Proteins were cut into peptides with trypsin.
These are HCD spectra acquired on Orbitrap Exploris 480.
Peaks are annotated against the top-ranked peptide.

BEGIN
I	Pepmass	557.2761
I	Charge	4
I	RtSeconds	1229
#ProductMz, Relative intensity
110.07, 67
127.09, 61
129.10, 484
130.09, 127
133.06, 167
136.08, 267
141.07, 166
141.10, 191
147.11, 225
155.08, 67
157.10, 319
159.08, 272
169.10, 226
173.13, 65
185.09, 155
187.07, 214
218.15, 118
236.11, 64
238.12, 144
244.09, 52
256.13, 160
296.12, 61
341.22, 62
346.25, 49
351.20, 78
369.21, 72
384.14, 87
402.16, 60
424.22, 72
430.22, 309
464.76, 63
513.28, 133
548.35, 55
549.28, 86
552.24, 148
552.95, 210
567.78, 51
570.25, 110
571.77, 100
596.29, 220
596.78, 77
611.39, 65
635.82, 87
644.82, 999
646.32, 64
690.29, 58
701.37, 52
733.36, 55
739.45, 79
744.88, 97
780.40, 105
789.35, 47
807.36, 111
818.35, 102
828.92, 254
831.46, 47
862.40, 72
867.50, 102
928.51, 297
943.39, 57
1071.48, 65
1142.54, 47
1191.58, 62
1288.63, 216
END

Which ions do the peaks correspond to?
  147.11 y(1) +K
  218.15 y(2) +A
  346.25 y(3) +K
  733.36 y(6) +EEE
  862.40 y(7) +E
  567.78 y(10)²⁺ +GSK
  1191.58 y(11) +G
  596.29 y(11)²⁺
  1288.63 y(12) +P
  644.82 y(12)²⁺
  430.22 y(12)³⁺
  701.37 y(13)²⁺ +L
  744.88 y(14)²⁺ +S
  780.40 y(15)²⁺ +A
  828.92 y(16)²⁺ +P
  552.95 y(16)³⁺
  187.07 b(2) +GE
  244.09 b(3) +G
  402.16 b(5) +GT
  570.25 b(7) +PA
  129.10 y(1)-H2O
  130.09 y(1)-NH3
  635.82 y(12)-H2O²⁺
  384.14 b(5)-H2O
  552.24 b(7)-H2O
  807.36 b(10)-H2O
  159.08 a(2)
  127.09 internal PG-CO
  141.10 internal PA-CO
  155.08 internal PG
  169.10 internal PA
  238.12 internal GTP-H2O
  256.13 internal GTP
  369.21 internal PASL
  424.22 internal PAPAS

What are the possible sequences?
1. GEGGTPAPASLPGGSKEEEEKAK 99%

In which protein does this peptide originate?
Zinc finger protein 385A (ZNF385A, Q96PM9), residues 176 to 198.

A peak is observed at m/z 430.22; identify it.
Assignment for m/z 430.22: y(12)³⁺, i.e. the last 12 residues (PGGSKEEEEKAK), charge 3+.

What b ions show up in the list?
b2, b3, b5 and b7.

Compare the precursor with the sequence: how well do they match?
The calculated m/z comes out at 557.2776, for an error of -2.6 ppm.